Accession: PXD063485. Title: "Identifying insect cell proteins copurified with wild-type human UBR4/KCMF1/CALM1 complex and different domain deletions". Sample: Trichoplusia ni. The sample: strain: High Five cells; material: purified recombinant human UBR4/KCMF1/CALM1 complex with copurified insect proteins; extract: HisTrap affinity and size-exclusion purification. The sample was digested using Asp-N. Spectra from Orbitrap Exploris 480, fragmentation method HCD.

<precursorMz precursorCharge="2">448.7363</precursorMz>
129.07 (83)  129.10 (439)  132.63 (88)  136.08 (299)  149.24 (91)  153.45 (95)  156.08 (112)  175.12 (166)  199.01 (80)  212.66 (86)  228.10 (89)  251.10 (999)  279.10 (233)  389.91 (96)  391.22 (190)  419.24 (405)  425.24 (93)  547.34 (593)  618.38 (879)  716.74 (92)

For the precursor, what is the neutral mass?
Applying (m/z − 1.00728) × 2 yields 895.458 Da.

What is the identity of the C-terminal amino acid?
It is arginine (R).

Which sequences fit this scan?
DYAKMIR (almost certain)

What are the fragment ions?
imm. Y (136.08); y1 (175.12); a2 (251.10); b2 (279.10); y6^2+ (391.22); y3 (419.24); y4 (547.34); y5 (618.38)